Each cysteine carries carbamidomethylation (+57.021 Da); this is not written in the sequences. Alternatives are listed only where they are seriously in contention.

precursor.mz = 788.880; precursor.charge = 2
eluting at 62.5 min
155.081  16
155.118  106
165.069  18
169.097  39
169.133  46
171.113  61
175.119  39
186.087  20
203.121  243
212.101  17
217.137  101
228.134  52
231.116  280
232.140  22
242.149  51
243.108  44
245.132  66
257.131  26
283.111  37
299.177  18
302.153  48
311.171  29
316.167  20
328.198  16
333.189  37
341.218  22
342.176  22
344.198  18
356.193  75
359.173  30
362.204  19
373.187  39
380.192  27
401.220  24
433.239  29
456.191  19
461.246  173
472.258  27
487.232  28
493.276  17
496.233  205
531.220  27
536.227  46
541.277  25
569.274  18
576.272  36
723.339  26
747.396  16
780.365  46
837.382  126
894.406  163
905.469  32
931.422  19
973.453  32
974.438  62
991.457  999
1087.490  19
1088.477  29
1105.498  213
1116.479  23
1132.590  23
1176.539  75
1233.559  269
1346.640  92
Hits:
#1 VMIGANPGGGFDQTGR (99%)
Formula: C66H105N21O22S
Cleavages seen: 14 of 15
From protein: Periplasmic tricarboxylate binding receptor (TctC) (tctC, Q1LHF5)
Residues: 35-50
Organism: Cupriavidus metallidurans
Neutral mass: 1575.745 Da
Residues whose order the peaks leave open: V1-M2
Labelled peaks:
155.081  16 [internal PG]
155.118  106 [n/a]
165.069  18 [n/a]
169.097  39 [n/a]
169.133  46 [n/a]
171.113  61 [internal IG]
175.119  39 [y1]
186.087  20 [internal AN]
203.121  243 [a2]
212.101  17 [internal NP]
217.137  101 [internal MI-28]
228.134  52 [n/a]
231.116  280 [b2]
232.140  22 [y2]
242.149  51 [internal IGA]
243.108  44 [internal GAN]
245.132  66 [internal MI]
257.131  26 [n/a]
283.111  37 [n/a]
299.177  18 [n/a]
302.153  48 [internal MIG]
311.171  29 [n/a]
316.167  20 [n/a]
328.198  16 [n/a]
333.189  37 [y3]
341.218  22 [n/a]
342.176  22 [n/a]
344.198  18 [b3]
356.193  75 [internal IGAN]
359.173  30 [n/a]
362.204  19 [n/a]
373.187  39 [internal MIGA]
380.192  27 [n/a]
401.220  24 [b4]
433.239  29 [n/a]
456.191  19 [n/a]
461.246  173 [y4]
472.258  27 [b5]
487.232  28 [y10-18^2]
493.276  17 [n/a]
496.233  205 [y10^2]
531.220  27 [internal PGGGFD]
536.227  46 [n/a]
541.277  25 [n/a]
569.274  18 [b6-17]
576.272  36 [y5]
723.339  26 [y6]
747.396  16 [n/a]
780.365  46 [y7]
837.382  126 [y8]
894.406  163 [y9]
905.469  32 [n/a]
931.422  19 [n/a]
973.453  32 [y10-18]
974.438  62 [y10-17]
991.457  999 [y10]
1087.490  19 [y11-18]
1088.477  29 [y11-17]
1105.498  213 [y11]
1116.479  23 [n/a]
1132.590  23 [n/a]
1176.539  75 [y12]
1233.559  269 [y13]
1346.640  92 [y14]

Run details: organism=Cupriavidus metallidurans CH34. Sample conditions: medium: Tris-buffered mineral salt medium with sodium gluconate. The digest was prepared with trypsin. The mass spectrometer used was Orbitrap Exploris 480, with HCD as the fragmentation method.